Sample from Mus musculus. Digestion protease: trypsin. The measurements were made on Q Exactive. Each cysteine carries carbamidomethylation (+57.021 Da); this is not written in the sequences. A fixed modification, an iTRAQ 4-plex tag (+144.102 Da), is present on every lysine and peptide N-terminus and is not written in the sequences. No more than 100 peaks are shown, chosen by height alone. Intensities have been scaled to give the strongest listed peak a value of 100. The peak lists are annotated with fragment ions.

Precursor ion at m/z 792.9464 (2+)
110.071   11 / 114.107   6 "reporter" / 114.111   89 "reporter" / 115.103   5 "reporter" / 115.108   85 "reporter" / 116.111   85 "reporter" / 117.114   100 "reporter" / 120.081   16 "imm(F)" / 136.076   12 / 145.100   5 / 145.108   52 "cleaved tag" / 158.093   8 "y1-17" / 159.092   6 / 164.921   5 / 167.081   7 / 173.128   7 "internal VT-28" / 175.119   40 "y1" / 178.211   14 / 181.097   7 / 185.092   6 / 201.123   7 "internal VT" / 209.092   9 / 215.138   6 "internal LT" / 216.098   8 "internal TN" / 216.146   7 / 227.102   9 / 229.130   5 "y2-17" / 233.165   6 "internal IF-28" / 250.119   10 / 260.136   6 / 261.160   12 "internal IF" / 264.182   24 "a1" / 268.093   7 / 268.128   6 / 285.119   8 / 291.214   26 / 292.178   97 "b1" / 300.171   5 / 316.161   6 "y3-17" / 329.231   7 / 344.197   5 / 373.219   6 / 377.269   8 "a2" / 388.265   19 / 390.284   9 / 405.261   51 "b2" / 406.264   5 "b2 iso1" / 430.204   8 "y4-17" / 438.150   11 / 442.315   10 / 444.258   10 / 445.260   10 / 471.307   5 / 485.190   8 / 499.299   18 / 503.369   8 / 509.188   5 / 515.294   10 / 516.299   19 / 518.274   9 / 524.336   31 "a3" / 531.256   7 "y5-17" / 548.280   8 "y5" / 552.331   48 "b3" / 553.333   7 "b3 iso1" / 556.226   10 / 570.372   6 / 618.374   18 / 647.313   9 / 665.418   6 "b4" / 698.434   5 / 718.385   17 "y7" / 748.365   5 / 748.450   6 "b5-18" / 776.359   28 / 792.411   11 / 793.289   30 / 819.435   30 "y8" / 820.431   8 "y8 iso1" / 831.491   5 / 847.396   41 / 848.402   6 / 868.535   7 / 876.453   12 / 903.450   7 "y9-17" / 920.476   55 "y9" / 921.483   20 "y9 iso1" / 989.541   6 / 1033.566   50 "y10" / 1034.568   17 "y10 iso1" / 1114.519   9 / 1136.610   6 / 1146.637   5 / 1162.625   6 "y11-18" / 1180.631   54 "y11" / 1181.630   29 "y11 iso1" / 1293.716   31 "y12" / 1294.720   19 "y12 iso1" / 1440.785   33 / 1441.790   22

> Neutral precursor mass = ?
The neutral mass is 1583.878 Da, from (m/z − 1.00728) × 2.

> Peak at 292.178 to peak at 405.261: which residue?
The gap is 113.083, which matches leucine or isoleucine (L/I), residue mass 113.084.

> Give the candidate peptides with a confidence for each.
FIFLTTAVTNSAR
Reliability: very strong
Alternative assignments: -

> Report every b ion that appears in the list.
b1, b2, b3 and b4.

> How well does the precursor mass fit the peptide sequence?
Error in ppm: -0.7 (calculated m/z 792.9469).

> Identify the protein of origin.
Vacuolar protein sorting-associated protein 33B (Vps33b, P59016), residues 595 to 607.